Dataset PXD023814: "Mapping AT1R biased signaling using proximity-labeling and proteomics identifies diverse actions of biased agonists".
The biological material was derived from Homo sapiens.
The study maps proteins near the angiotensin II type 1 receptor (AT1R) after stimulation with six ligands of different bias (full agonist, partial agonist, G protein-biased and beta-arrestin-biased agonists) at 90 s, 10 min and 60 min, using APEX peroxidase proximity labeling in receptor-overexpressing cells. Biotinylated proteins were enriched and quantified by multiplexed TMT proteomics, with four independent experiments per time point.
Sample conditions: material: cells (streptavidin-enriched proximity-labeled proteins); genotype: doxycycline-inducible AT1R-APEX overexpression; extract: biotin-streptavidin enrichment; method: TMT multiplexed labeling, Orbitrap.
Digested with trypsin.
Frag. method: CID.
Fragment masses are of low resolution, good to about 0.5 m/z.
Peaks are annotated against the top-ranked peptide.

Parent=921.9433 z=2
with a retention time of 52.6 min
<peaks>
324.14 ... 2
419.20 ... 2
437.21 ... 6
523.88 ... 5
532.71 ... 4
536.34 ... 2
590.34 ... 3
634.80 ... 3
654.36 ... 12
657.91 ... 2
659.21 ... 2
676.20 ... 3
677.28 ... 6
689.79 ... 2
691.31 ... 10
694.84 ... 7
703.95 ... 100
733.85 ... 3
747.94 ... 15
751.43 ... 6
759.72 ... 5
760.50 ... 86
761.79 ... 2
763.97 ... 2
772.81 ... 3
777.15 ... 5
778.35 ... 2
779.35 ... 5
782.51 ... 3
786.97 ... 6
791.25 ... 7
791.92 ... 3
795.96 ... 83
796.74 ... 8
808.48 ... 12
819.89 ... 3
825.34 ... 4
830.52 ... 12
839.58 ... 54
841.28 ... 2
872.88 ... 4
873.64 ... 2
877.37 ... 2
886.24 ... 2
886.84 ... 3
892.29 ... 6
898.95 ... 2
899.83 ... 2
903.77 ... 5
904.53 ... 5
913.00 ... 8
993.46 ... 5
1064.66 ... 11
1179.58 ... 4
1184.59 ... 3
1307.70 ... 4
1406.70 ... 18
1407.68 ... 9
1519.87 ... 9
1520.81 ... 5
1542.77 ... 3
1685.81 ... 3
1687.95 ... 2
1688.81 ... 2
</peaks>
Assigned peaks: y3 = 324.14, y4 = 437.21, y5 = 536.34, y7 = 779.35, b4 = 676.20, b6 = 892.29, b7 = 993.46, b8 = 1064.66, b9 = 1179.58, b10 = 1307.70, b11 = 1406.70, b12 = 1519.87, y4-18 = 419.20, parent-18^2 = 913.00, b11+i = 1407.68, b12+i = 1520.81
Candidate: [TMT6plex]-ETTDTDTADQVIASF
Est. probability: 90%
Mods: a TMT 6/10/11-plex tag on the N-terminus
Elemental formula: C75[13C]4H124N17[15N]O32
Bonds covered: 8 of 14
Termini: one end was not made by the enzyme
Stretches of unproven order: E1-D4, T5-D6, A13-F15